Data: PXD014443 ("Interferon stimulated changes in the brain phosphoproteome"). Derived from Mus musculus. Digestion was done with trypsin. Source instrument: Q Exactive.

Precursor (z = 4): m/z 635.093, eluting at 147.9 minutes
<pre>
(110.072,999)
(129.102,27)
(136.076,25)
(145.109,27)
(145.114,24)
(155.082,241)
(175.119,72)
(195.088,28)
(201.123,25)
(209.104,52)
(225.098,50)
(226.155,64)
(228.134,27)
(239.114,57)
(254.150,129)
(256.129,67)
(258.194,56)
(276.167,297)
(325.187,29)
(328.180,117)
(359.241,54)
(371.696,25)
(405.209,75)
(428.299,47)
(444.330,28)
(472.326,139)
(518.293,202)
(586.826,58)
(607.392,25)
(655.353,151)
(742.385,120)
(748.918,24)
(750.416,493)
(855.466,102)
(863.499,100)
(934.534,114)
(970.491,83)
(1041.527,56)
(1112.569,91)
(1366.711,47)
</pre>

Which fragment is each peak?
175.119	y1
276.167	y2
405.209	y3
518.293	y4
655.353	y5
328.180	y5++
742.385	y6
371.696	y6++
855.466	y7
970.491	y8
1041.527	y9
1112.569	y10
258.194	b1
359.241	b2
472.326	b3
750.416	b5
863.499	b6
934.534	b7
586.826	b9++
748.918	b13++
444.330	a3
155.082	int. PG
201.123	int. LS
209.104	int. AH
225.098	int. SH
228.134	int. GVA
239.114	int. HT
254.150	int. PGV
256.129	int. TPG
325.187	int. PGVA
110.072	H immonium
136.076	Y immonium
145.109	cleaved tag

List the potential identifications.
[+144.1021]-LTLYDIAHTPGVAADLSHIETR (0.99)

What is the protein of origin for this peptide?
Malate dehydrogenase, mitochondrial (Mdh2, P08249), residues 53 to 74.

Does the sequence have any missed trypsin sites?
None.

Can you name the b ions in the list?
b1, b2, b3, b5, b6, b7, b9 and b13.

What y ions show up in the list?
y1, y2, y3, y4, y5, y6, y7, y8, y9 and y10.